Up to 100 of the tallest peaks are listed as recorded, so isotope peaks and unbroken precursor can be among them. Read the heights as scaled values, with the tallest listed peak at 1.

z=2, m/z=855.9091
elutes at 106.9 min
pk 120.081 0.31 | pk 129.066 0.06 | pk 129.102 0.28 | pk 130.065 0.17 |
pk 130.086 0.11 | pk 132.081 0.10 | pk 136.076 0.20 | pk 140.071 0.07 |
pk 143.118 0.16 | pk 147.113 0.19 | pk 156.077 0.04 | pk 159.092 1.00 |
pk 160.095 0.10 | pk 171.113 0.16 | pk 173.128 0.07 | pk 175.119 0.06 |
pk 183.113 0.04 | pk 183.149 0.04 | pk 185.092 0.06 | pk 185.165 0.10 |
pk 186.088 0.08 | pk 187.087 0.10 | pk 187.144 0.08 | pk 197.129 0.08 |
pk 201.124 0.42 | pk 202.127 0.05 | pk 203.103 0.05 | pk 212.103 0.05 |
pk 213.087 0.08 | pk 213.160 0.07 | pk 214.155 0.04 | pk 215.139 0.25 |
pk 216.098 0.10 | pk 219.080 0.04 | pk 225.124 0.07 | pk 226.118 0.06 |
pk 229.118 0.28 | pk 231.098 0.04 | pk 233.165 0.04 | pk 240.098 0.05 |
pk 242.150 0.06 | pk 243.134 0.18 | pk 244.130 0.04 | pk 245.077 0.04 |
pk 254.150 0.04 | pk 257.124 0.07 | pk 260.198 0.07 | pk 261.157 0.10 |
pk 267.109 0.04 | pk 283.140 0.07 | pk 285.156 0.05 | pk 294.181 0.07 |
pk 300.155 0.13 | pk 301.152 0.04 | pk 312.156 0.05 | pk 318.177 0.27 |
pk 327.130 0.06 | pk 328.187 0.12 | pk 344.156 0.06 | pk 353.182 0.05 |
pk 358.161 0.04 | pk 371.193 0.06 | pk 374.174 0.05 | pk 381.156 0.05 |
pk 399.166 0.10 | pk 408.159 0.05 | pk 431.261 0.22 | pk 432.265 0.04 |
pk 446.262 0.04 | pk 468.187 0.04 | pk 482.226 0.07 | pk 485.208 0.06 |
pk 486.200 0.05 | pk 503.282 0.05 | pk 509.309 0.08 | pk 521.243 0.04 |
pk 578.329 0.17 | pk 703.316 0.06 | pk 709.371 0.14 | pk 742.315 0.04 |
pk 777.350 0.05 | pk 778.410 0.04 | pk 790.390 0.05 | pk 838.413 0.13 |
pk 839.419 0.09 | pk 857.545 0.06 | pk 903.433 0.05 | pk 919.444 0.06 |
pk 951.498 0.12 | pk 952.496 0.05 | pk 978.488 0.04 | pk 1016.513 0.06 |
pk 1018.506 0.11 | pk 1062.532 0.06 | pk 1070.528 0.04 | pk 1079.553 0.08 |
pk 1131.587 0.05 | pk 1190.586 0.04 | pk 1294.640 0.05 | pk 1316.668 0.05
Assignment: ETWSQQIEMFLGNK, almost certain
Formula: C76H115N19O24S
Calculated mass: 1709.8083 Da
Intensity explained: 45%
Backbone bonds with an ion: 11 of 13
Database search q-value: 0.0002
From protein: NADPH-dependent oxidoreductase (nfrA, Q99WJ6)
Organism: Staphylococcus aureus
Observed mass: 1709.804 Da
Order not shown by the fragments: E1-T2, S4-Q5
Ions assigned: immonium W (159.09), immonium F (120.08), y1-H2O (129.10), y3 (318.18), y4 (431.26), y1 (147.11), y5 (578.33), y6 (709.37), y7 (838.41), y8 (951.50), y1-NH3 (130.09), immonium W M+1 (160.10), b3-H2O (399.17), y2 (261.16), y7 M+1 (839.42), b2-H2O (213.09), y9 (1079.55), int(QIE) (371.19), int(SQQ) (344.16), y9-NH3 (1062.53), a2 (203.10), b4-H2O (486.20), y8 M+1 (952.50), int(IEM) (374.17), int(LGN) (285.16), int(QIE-H2O) (353.18), int(EMF) (408.16), y11 (1294.64), y4 M+1 (432.27), y2-NH3 (244.13), b2 (231.10), int(IEMF) (521.24), y3-NH3 (301.15), b6-H2O (742.32), y10-NH3 (1190.59)

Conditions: The sample comes from Staphylococcus aureus. Experimental condition: strain: SA191REV (sequence type 239); material: cells; medium: LB. Proteolysis was carried out with trypsin. Spectra from Q Exactive HF.